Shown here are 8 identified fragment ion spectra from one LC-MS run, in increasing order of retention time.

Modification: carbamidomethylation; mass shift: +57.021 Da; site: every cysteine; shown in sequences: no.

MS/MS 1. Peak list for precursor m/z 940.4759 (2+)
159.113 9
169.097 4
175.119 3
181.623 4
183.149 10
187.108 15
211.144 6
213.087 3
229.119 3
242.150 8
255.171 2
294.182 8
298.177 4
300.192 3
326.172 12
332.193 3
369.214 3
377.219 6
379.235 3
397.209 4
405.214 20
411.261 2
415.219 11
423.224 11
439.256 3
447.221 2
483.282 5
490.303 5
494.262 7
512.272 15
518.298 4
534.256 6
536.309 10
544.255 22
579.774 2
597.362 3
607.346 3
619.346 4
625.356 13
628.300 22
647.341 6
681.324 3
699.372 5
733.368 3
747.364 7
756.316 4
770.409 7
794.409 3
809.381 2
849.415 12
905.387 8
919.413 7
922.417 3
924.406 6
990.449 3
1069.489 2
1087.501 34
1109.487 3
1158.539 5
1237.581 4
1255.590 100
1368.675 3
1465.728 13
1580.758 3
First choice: SVIDPIPAPAGDSNVDGGAK (secure)
Formula: C80H130N22O30 | Explained intensity: 70% | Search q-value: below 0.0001 | Order taken from the database: S1-V2, G11-D12, S13-V15, G17-K20
What each peak is:
| m/z | ion |
|---|---|
| 332.193 | y_4 |
| 447.221 | y_5 |
| 747.364 | y_8 |
| 919.413 | y_10 |
| 990.449 | y_11 |
| 1087.501 | y_12 |
| 544.255 | y_12^2+ |
| 1158.539 | y_13 |
| 579.774 | y_13^2+ |
| 1255.590 | y_14 |
| 628.300 | y_14^2+ |
| 1368.675 | y_15 |
| 1465.728 | y_16 |
| 733.368 | y_16^2+ |
| 1580.758 | y_17 |
| 187.108 | b_2 |
| 300.192 | b_3 |
| 415.219 | b_4 |
| 512.272 | b_5 |
| 625.356 | b_6 |
| 1069.489 | y_12-H2O |
| 1237.581 | y_14-H2O |
| 169.097 | b_2-H2O |
| 397.209 | b_4-H2O |
| 494.262 | b_5-H2O |
| 607.346 | b_6-H2O |
| 159.113 | a_2 |
| 597.362 | a_6 |
| 183.149 | PI-CO internal |
| 211.144 | PI internal |
| 213.087 | DP internal |
| 229.119 | ID internal |
| 326.172 | IDP internal |
| 379.235 | PIPA internal |
| 423.224 | DPIP internal |
| 439.256 | IDPI internal |

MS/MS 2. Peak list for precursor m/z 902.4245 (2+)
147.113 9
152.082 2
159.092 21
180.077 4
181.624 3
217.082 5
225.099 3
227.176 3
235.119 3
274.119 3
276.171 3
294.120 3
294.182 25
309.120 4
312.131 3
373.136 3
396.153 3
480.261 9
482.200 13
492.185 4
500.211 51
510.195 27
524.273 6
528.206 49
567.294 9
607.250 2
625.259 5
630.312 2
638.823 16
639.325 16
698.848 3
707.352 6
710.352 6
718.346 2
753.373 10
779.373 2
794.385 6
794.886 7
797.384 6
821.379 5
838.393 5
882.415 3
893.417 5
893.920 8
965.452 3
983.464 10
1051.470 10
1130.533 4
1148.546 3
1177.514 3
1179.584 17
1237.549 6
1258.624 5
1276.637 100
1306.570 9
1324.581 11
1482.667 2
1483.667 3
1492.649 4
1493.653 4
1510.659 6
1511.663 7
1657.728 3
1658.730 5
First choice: SESSHPPVTEWSWFK (secure)
Formula: C84H114N20O25 | Explained intensity: 89% | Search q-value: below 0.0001 | Order taken from the database: S1-E2, P7-V8
What each peak is:
| m/z | ion |
|---|---|
| 147.113 | y_1 |
| 294.182 | y_2 |
| 480.261 | y_3 |
| 567.294 | y_4 |
| 753.373 | y_5 |
| 882.415 | y_6 |
| 983.464 | y_7 |
| 1179.584 | y_9 |
| 1276.637 | y_10 |
| 638.823 | y_10^2+ |
| 707.352 | y_11^2+ |
| 794.385 | y_13^2+ |
| 217.082 | b_2 |
| 528.206 | b_5 |
| 625.259 | b_6 |
| 821.379 | b_8 |
| 1051.470 | b_10 |
| 1237.549 | b_11 |
| 1324.581 | b_12 |
| 1510.659 | b_13 |
| 1657.728 | b_14 |
| 276.171 | y_2-H2O |
| 965.452 | y_7-H2O |
| 1258.624 | y_10-H2O |
| 630.312 | y_10-NH3^2+ |
| 373.136 | b_4-H2O |
| 510.195 | b_5-H2O |
| 607.250 | b_6-H2O |
| 1306.570 | b_12-H2O |
| 1492.649 | b_13-H2O |
| 500.211 | a_5 |
| 1482.667 | a_13 |
| 893.417 | p-H2O^2+ |
| 225.099 | SH internal |
| 235.119 | HP internal |
| 274.119 | WS internal |
| 294.120 | SSH-H2O internal |
| 312.131 | SSH internal |
| 524.273 | PPVTE internal |
| 710.352 | PPVTEW internal |
| 159.092 | imm W |
| 639.325 | y_10^2+ 13C |
| 794.886 | y_13^2+ 13C |
| 893.920 | p-H2O^2+ 13C |
| 1483.667 | a_13 13C |
| 1493.653 | b_13-H2O 13C |
| 1511.663 | b_13 13C |
| 1658.730 | b_14 13C |

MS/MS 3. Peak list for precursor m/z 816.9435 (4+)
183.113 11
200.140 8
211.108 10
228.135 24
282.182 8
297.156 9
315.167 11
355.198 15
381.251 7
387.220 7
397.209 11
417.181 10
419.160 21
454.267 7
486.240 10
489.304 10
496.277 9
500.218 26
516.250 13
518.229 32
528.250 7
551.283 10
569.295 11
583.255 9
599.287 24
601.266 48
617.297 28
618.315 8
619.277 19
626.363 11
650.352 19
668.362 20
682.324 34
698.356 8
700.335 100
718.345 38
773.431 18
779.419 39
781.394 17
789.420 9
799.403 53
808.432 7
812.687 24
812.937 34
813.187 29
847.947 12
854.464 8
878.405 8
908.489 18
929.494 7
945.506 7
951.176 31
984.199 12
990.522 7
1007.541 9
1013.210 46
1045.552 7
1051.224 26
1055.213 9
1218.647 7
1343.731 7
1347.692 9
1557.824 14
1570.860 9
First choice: LNSVQSSERPLFLVHPIEGSTTVFHSLAAK (probable)
Formula: C147H234N40O44 | Explained intensity: 39% | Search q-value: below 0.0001 | Order taken from the database: S6-V14, P16-I17, G19-V23, S26-K30
What each peak is:
| m/z | ion |
|---|---|
| 489.304 | y_5 |
| 626.363 | y_6 |
| 773.431 | y_7 |
| 387.220 | y_7^2+ |
| 1218.647 | y_12 |
| 1347.692 | y_13 |
| 1557.824 | y_15 |
| 779.419 | y_15^2+ |
| 847.947 | y_16^2+ |
| 908.489 | y_25^3+ |
| 951.176 | y_26^3+ |
| 984.199 | y_27^3+ |
| 1013.210 | y_28^3+ |
| 1051.224 | y_29^3+ |
| 228.135 | b_2 |
| 315.167 | b_3 |
| 1570.860 | b_14 |
| 854.464 | b_15^2+ |
| 945.506 | y_18-NH3^2+ |
| 211.108 | b_2-NH3 |
| 297.156 | b_3-H2O |
| 397.209 | b_4-NH3 |
| 200.140 | a_2 |
| 812.687 | p-NH3^4+ |
| 812.937 | p-NH3^4+ 13C |
| 813.187 | p-NH3^4+ 13C2 |

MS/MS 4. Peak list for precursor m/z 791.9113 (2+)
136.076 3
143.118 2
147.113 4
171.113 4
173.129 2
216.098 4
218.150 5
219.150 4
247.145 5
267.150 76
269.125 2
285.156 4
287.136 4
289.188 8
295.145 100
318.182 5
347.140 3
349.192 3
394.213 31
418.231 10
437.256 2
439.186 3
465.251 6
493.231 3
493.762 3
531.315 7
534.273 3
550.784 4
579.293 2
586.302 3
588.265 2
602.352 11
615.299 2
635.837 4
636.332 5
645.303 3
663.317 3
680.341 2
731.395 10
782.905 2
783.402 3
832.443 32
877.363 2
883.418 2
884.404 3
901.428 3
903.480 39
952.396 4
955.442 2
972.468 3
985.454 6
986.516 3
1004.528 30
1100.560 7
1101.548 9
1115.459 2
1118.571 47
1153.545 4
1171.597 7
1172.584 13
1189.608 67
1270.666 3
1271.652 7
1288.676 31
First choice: FFVANTATEALEAAK (secure)
Formula: C72H111N17O23 | Explained intensity: 91% | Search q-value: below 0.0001 | Order taken from the database: none
What each peak is:
| m/z | ion |
|---|---|
| 147.113 | y_1 |
| 218.150 | y_2 |
| 289.188 | y_3 |
| 418.231 | y_4 |
| 531.315 | y_5 |
| 602.352 | y_6 |
| 731.395 | y_7 |
| 832.443 | y_8 |
| 903.480 | y_9 |
| 1004.528 | y_10 |
| 1118.571 | y_11 |
| 1189.608 | y_12 |
| 1288.676 | y_13 |
| 295.145 | b_2 |
| 394.213 | b_3 |
| 465.251 | b_4 |
| 579.293 | b_5 |
| 680.341 | b_6 |
| 986.516 | y_10-H2O |
| 493.762 | y_10-H2O^2+ |
| 1100.560 | y_11-H2O |
| 1101.548 | y_11-NH3 |
| 550.784 | y_11-H2O^2+ |
| 1171.597 | y_12-H2O |
| 1172.584 | y_12-NH3 |
| 586.302 | y_12-H2O^2+ |
| 1270.666 | y_13-H2O |
| 1271.652 | y_13-NH3 |
| 635.837 | y_13-H2O^2+ |
| 636.332 | y_13-NH3^2+ |
| 663.317 | b_6-NH3 |
| 267.150 | a_2 |
| 437.256 | a_4 |
| 782.905 | p-H2O^2+ |
| 783.402 | p-NH3^2+ |
| 143.118 | VA-CO internal |
| 171.113 | VA internal |
| 216.098 | NT internal |
| 219.150 | FV-CO internal |
| 247.145 | FV internal |
| 269.125 | ANT-H2O internal |
| 285.156 | VAN internal |
| 287.136 | ANT internal |
| 318.182 | FVA internal |

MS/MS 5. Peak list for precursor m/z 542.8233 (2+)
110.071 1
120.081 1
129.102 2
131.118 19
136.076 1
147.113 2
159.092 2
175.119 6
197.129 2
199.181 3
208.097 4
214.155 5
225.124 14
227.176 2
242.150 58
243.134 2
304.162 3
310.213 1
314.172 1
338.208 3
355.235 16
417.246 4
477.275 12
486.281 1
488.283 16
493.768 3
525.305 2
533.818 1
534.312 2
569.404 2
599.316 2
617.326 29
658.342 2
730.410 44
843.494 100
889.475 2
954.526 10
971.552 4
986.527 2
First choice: LQLLEALER (secure)
Formula: C48H85N13O15 | Explained intensity: 88% | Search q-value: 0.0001 | Order taken from the database: none
What each peak is:
| m/z | ion |
|---|---|
| 175.119 | y_1 |
| 304.162 | y_2 |
| 417.246 | y_3 |
| 488.283 | y_4 |
| 617.326 | y_5 |
| 730.410 | y_6 |
| 843.494 | y_7 |
| 971.552 | y_8 |
| 486.281 | y_8^2+ |
| 242.150 | b_2 |
| 355.235 | b_3 |
| 599.316 | y_5-H2O |
| 954.526 | y_8-NH3 |
| 477.275 | y_8-H2O^2+ |
| 225.124 | b_2-NH3 |
| 338.208 | b_3-NH3 |
| 214.155 | a_2 |
| 533.818 | p-H2O^2+ |
| 534.312 | p-NH3^2+ |
| 199.181 | LL-CO internal |
| 227.176 | LL internal |
| 243.134 | LE internal |
| 314.172 | LEA internal |

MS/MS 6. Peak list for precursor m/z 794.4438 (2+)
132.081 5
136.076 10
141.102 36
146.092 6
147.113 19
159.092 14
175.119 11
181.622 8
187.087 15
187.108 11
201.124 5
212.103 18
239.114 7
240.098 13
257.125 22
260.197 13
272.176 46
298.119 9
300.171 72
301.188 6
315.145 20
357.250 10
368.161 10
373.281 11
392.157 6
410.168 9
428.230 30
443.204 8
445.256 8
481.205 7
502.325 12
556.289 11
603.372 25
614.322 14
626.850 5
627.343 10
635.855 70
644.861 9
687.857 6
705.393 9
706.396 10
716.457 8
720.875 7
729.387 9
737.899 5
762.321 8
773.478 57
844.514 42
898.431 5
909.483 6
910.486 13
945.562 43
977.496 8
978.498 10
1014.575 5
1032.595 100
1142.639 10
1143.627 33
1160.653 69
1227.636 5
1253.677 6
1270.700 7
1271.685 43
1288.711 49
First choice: LWQQSTAGLTELLK (secure)
Formula: C72H118N18O22 | Explained intensity: 72% | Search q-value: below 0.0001 | Order taken from the database: none
What each peak is:
| m/z | ion |
|---|---|
| 147.113 | y_1 |
| 260.197 | y_2 |
| 373.281 | y_3 |
| 502.325 | y_4 |
| 603.372 | y_5 |
| 716.457 | y_6 |
| 773.478 | y_7 |
| 844.514 | y_8 |
| 945.562 | y_9 |
| 1032.595 | y_10 |
| 1160.653 | y_11 |
| 1288.711 | y_12 |
| 644.861 | y_12^2+ |
| 737.899 | y_13^2+ |
| 300.171 | b_2 |
| 428.230 | b_3 |
| 556.289 | b_4 |
| 1014.575 | y_10-H2O |
| 1142.639 | y_11-H2O |
| 1143.627 | y_11-NH3 |
| 1270.700 | y_12-H2O |
| 1271.685 | y_12-NH3 |
| 635.855 | y_12-H2O^2+ |
| 729.387 | y_13-NH3^2+ |
| 272.176 | a_2 |
| 257.125 | QQ internal |
| 315.145 | WQ internal |
| 443.204 | WQQ internal |
| 159.092 | imm W |

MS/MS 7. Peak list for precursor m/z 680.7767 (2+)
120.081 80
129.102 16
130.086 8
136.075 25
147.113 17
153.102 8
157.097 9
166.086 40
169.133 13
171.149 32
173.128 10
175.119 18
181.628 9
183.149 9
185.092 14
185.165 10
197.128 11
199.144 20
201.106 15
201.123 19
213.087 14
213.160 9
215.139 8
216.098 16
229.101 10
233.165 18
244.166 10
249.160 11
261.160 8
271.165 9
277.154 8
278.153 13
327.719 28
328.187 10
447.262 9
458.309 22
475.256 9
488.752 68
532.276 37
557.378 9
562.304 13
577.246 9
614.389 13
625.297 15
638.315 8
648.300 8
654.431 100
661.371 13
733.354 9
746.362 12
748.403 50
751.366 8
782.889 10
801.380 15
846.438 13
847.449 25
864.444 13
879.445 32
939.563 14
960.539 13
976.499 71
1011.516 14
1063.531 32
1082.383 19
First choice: YLEESDDDDLF (probable)
Formula: C59H81N11O26 | Explained intensity: 15% | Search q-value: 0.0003 | Order taken from the database: Y1-L2, E3-D9
What each peak is:
| m/z | ion |
|---|---|
| 166.086 | y_1 |
| 277.154 | b_2 |
| 1082.383 | b_9 |
| 261.160 | y_2-H2O |
| 249.160 | a_2 |
| 120.081 | imm F |
| 136.075 | imm Y |
Probable second peptide in the scan: VVSQYSSLLSPMSVNAVMK/3 at m/z 680.69, with y_1 147.113, b_2 199.144, y_2 278.153, y_5 562.304, y_6 661.371, y_7 748.403, b_7 751.366, b_8 864.444, y_8 879.445, y_9 976.499, y_10 1063.531

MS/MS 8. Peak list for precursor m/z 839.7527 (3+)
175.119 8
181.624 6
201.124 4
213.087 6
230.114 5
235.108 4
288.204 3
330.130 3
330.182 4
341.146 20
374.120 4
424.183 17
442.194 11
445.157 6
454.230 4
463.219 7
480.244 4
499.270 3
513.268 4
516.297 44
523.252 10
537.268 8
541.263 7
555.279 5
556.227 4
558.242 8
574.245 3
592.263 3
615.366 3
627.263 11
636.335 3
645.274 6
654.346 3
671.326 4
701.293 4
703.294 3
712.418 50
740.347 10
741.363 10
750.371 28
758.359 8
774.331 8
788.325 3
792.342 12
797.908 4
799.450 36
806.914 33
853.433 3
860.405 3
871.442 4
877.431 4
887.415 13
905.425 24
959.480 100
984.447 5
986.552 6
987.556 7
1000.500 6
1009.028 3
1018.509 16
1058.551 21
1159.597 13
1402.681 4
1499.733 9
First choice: FSLDEEAILPDQTVCSPVPMLR (secure)
Formula: C110H177N27O36S2 | Explained intensity: 79% | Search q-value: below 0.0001 | Order taken from the database: F1-S2, L3-D4, E6-A7, D11-Q12, P19-M20
What each peak is:
| m/z | ion |
|---|---|
| 175.119 | y_1 |
| 288.204 | y_2 |
| 516.297 | y_4 |
| 615.366 | y_5 |
| 712.418 | y_6 |
| 799.450 | y_7 |
| 959.480 | y_8 |
| 480.244 | y_8^2+ |
| 1058.551 | y_9 |
| 1159.597 | y_10 |
| 1402.681 | y_12 |
| 1499.733 | y_13 |
| 750.371 | y_13^2+ |
| 806.914 | y_14^2+ |
| 235.108 | b_2 |
| 463.219 | b_4 |
| 592.263 | b_5 |
| 792.342 | b_7 |
| 905.425 | b_8 |
| 1018.509 | b_9 |
| 499.270 | y_4-NH3 |
| 741.363 | y_13-H2O^2+ |
| 797.908 | y_14-H2O^2+ |
| 330.182 | b_3-H2O |
| 703.294 | b_6-H2O |
| 774.331 | b_7-H2O |
| 887.415 | b_8-H2O |
| 1000.500 | b_9-H2O |
| 877.431 | a_8 |
| 201.124 | SL internal |
| 213.087 | PD internal |
| 230.114 | QT internal |
| 330.130 | EEA internal |
| 341.146 | PDQ internal |
| 374.120 | DEE internal |
| 442.194 | PDQT internal |
| 445.157 | DEEA internal |
| 454.230 | LPDQ internal |
| 541.263 | PDQTV internal |
| 701.293 | PDQTVC internal |

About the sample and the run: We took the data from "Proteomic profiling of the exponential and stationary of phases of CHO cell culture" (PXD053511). The sample under study is from Cricetulus griseus. A non-antibody-producing CHO-K1GS cell line was grown in shake flasks to compare the proteome of exponential and stationary growth phases. Cells were harvested at 96 h (exponential, n = 4 flasks) and at 168 h (stationary, n = 4 flasks) after seeding. Experimental condition: strain: CHO-K1GS (non-antibody producing); material: cell pellet; medium: CD FortiCHO with 4 mM L-glutamine; treatment: cycloheximide before harvest; dose: 100 µg/ml for 5 min; time: 96 h (exponential phase). The proteins were cleaved with trypsin. The mass spectrometer used was Orbitrap Eclipse, with HCD as the fragmentation method.